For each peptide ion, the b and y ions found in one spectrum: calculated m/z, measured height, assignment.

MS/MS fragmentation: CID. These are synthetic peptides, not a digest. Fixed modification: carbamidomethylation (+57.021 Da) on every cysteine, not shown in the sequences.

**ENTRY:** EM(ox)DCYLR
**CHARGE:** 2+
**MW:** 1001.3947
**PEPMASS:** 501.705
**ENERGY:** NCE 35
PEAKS
mz[175.12]=704 "y1"
mz[277.09]=43 "b2"
mz[288.20]=999 "y2"
mz[363.67]=30 "y5²⁺"
mz[392.11]=50 "b3"
mz[437.18]=61 "y6²⁺"
mz[451.27]=901 "y3"
mz[611.30]=226 "y4"
mz[715.21]=5 "b5"
mz[726.32]=649 "y5"
mz[828.29]=54 "b6"
mz[873.36]=32 "y6"
$$$$

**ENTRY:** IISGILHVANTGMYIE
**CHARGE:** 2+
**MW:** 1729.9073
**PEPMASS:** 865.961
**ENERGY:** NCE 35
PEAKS
mz[261.14]=41 "y2"
mz[314.21]=1 "b3"
mz[371.23]=16 "b4"
mz[417.27]=2 "b8²⁺"
mz[424.21]=87 "y3"
mz[484.31]=18 "b5"
mz[509.81]=2 "b10²⁺"
mz[555.25]=22 "y4"
mz[588.84]=31 "b12²⁺"
mz[612.27]=71 "y5"
mz[624.31]=1 "y11²⁺"
mz[654.36]=121 "b13²⁺"
mz[709.36]=9 "y13²⁺"
mz[713.32]=182 "y6"
mz[734.46]=276 "b7"
mz[735.89]=999 "b14²⁺"
mz[752.88]=79 "y14²⁺"
mz[792.43]=769 "b15²⁺"
mz[809.42]=29 "y15²⁺"
mz[827.36]=179 "y7"
mz[833.52]=97 "b8"
mz[898.40]=40 "y8"
mz[904.56]=318 "b9"
mz[997.47]=23 "y9"
mz[1018.60]=249 "b10"
mz[1119.65]=300 "b11"
mz[1134.52]=59 "y10"
mz[1176.67]=67 "b12"
mz[1247.61]=52 "y11"
mz[1307.71]=498 "b13"
mz[1360.69]=7 "y12"
mz[1417.71]=19 "y13"
mz[1470.78]=418 "b14"
mz[1504.75]=34 "y14"
mz[1583.86]=8 "b15"
$$$$

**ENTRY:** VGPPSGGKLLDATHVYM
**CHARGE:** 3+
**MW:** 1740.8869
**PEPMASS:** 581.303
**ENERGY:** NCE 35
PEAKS
mz[254.15]=37 "b3"
mz[275.13]=1 "y4²⁺"
mz[313.12]=177 "y2"
mz[325.65]=10 "y5²⁺"
mz[351.20]=27 "b4"
mz[361.17]=8 "y6²⁺"
mz[397.23]=30 "b9²⁺"
mz[412.19]=33 "y3"
mz[418.68]=23 "y7²⁺"
mz[438.23]=31 "b5"
mz[453.77]=142 "b10²⁺"
mz[475.23]=34 "y8²⁺"
mz[495.26]=26 "b6"
mz[511.29]=102 "b11²⁺"
mz[531.77]=372 "y9²⁺"
mz[546.81]=39 "b12²⁺"
mz[552.28]=26 "b7"
mz[597.33]=14 "b13²⁺"
mz[624.33]=22 "y11²⁺"
mz[650.30]=50 "y5"
mz[652.84]=117 "y12²⁺"
mz[665.86]=146 "b14²⁺"
mz[680.37]=30 "b8"
mz[696.35]=145 "y13²⁺"
mz[715.39]=335 "b15²⁺"
mz[721.33]=73 "y6"
mz[744.88]=768 "y14²⁺"
mz[793.41]=481 "y15²⁺"
mz[793.46]=481 "b9"
mz[796.93]=999 "b16²⁺"
mz[821.92]=629 "y16²⁺"
mz[836.36]=192 "y7"
mz[906.54]=19 "b10"
mz[949.44]=27 "y8"
mz[1021.57]=6 "b11"
mz[1062.53]=10 "y9"
mz[1092.60]=1 "b12"
mz[1193.65]=1 "b13"
mz[1247.65]=1 "y11"
mz[1304.67]=1 "y12"
mz[1330.71]=1 "b14"
mz[1488.75]=1 "y14"
$$$$

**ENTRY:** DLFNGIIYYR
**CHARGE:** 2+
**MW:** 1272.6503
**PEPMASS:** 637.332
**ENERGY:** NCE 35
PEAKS
mz[229.12]=128 "b2"
mz[338.18]=239 "y2"
mz[376.19]=127 "b3"
mz[449.74]=7 "y7²⁺"
mz[490.23]=125 "b4"
mz[501.25]=737 "y3"
mz[523.28]=480 "y8²⁺"
mz[547.25]=96 "b5"
mz[579.82]=23 "y9²⁺"
mz[614.33]=999 "y4"
mz[660.34]=343 "b6"
mz[727.41]=135 "y5"
mz[773.42]=367 "b7"
mz[784.44]=391 "y6"
mz[898.48]=462 "y7"
mz[936.48]=155 "b8"
mz[1045.55]=332 "y8"
mz[1099.55]=95 "b9"
$$$$

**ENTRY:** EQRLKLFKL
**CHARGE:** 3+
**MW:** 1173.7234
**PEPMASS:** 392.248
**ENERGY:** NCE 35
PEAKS
mz[132.10]=103 "y1"
mz[207.61]=2 "b3²⁺"
mz[258.11]=9 "b2"
mz[260.20]=151 "y2"
mz[260.68]=151 "y4²⁺"
mz[264.15]=7 "b4²⁺"
mz[324.73]=20 "y5²⁺"
mz[328.20]=8 "b5²⁺"
mz[384.74]=39 "b6²⁺"
mz[407.27]=100 "y3"
mz[414.21]=14 "b3"
mz[458.27]=61 "b7²⁺"
mz[459.32]=66 "y7²⁺"
mz[520.35]=255 "y4"
mz[522.32]=999 "b8²⁺"
mz[523.35]=691 "y8²⁺"
mz[527.29]=25 "b4"
mz[648.44]=26 "y5"
mz[655.39]=42 "b5"
mz[761.53]=1 "y6"
mz[768.47]=10 "b6"
mz[915.54]=27 "b7"
mz[917.63]=2 "y7"
$$$$

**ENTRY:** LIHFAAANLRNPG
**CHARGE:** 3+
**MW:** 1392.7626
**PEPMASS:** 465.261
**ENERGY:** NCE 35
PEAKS
mz[173.09]=266 "y2"
mz[222.12]=2 "y4²⁺"
mz[227.18]=21 "b2"
mz[256.15]=4 "b4²⁺"
mz[278.66]=71 "y5²⁺"
mz[287.14]=62 "y3"
mz[291.67]=10 "b5²⁺"
mz[327.19]=96 "b6²⁺"
mz[335.69]=352 "y6²⁺"
mz[362.71]=245 "b7²⁺"
mz[364.23]=35 "b3"
mz[371.20]=145 "y7²⁺"
mz[406.72]=28 "y8²⁺"
mz[419.73]=217 "b8²⁺"
mz[443.24]=630 "y4"
mz[476.27]=205 "b9²⁺"
mz[511.30]=15 "b4"
mz[515.78]=28 "y10²⁺"
mz[554.32]=137 "b10²⁺"
mz[556.32]=311 "y5"
mz[582.34]=39 "b5"
mz[584.30]=57 "y11²⁺"
mz[611.35]=999 "b11²⁺"
mz[653.38]=263 "b6"
mz[670.36]=195 "y6"
mz[724.41]=274 "b7"
mz[741.40]=26 "y7"
mz[812.44]=2 "y8"
mz[838.46]=172 "b8"
mz[883.47]=1 "y9"
mz[951.54]=3 "b9"
$$$$

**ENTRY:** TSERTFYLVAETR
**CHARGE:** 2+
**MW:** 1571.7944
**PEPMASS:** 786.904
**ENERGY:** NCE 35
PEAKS
mz[276.17]=622 "y2"
mz[318.13]=10 "b3"
mz[361.68]=6 "b6²⁺"
mz[405.21]=56 "y3"
mz[426.23]=16 "y7²⁺"
mz[443.21]=15 "b7²⁺"
mz[474.23]=115 "b4"
mz[476.25]=165 "y4"
mz[549.28]=26 "b9²⁺"
mz[550.29]=13 "y9²⁺"
mz[575.28]=188 "b5"
mz[575.31]=188 "y5"
mz[628.34]=739 "y10²⁺"
mz[649.32]=13 "b11²⁺"
mz[688.40]=238 "y6"
mz[699.85]=21 "b12²⁺"
mz[722.35]=94 "b6"
mz[736.38]=74 "y12²⁺"
mz[851.46]=310 "y7"
mz[885.41]=82 "b7"
mz[998.49]=483 "b8"
mz[998.53]=483 "y8"
mz[1097.56]=296 "b9"
mz[1099.58]=460 "y9"
mz[1168.60]=197 "b10"
mz[1255.68]=6 "y10"
mz[1297.64]=999 "b11"
mz[1384.72]=2 "y11"
mz[1398.69]=99 "b12"
$$$$

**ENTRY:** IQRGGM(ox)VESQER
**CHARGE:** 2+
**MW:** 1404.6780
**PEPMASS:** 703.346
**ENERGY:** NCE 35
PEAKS
mz[242.15]=58 "b2"
mz[304.16]=24 "y2"
mz[330.17]=3 "b6²⁺"
mz[374.19]=6 "y6²⁺"
mz[398.25]=242 "b3"
mz[432.22]=65 "y3"
mz[444.22]=10 "b8²⁺"
mz[455.27]=33 "b4"
mz[476.21]=8 "y8²⁺"
mz[487.74]=21 "b9²⁺"
mz[512.29]=57 "b5"
mz[519.25]=999 "y4"
mz[551.77]=23 "b10²⁺"
mz[582.77]=110 "y10²⁺"
mz[616.29]=50 "b11²⁺"
mz[646.80]=56 "y11²⁺"
mz[648.29]=135 "y5"
mz[659.33]=75 "b6"
mz[747.36]=99 "y6"
mz[758.40]=74 "b7"
mz[887.44]=681 "b8"
mz[894.40]=27 "y7"
mz[951.42]=47 "y8"
mz[974.47]=51 "b9"
mz[1008.44]=292 "y9"
mz[1102.53]=84 "b10"
mz[1164.54]=2 "y10"
mz[1231.57]=422 "b11"
$$$$

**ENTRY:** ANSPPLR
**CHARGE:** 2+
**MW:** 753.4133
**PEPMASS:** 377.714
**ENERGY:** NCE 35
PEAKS
mz[175.12]=351 "y1"
mz[186.09]=600 "b2"
mz[241.66]=82 "y4²⁺"
mz[273.12]=362 "b3"
mz[285.17]=214 "y5²⁺"
mz[288.20]=36 "y2"
mz[342.20]=160 "y6²⁺"
mz[385.26]=103 "y3"
mz[467.22]=35 "b5"
mz[482.31]=643 "y4"
mz[569.34]=999 "y5"
mz[580.31]=68 "b6"
mz[683.38]=7 "y6"
$$$$

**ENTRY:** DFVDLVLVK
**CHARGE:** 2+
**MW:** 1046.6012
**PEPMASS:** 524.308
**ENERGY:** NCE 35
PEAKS
mz[147.11]=1 "y1"
mz[246.18]=81 "y2"
mz[263.10]=398 "b2"
mz[286.21]=3 "y5²⁺"
mz[343.73]=4 "y6²⁺"
mz[359.27]=187 "y3"
mz[362.17]=183 "b3"
mz[393.26]=35 "y7²⁺"
mz[458.33]=170 "y4"
mz[466.79]=45 "y8²⁺"
mz[477.20]=79 "b4"
mz[571.42]=128 "y5"
mz[590.28]=92 "b5"
mz[686.44]=825 "y6"
mz[689.35]=116 "b6"
mz[785.51]=999 "y7"
mz[802.43]=118 "b7"
mz[901.50]=181 "b8"
mz[932.58]=5 "y8"
$$$$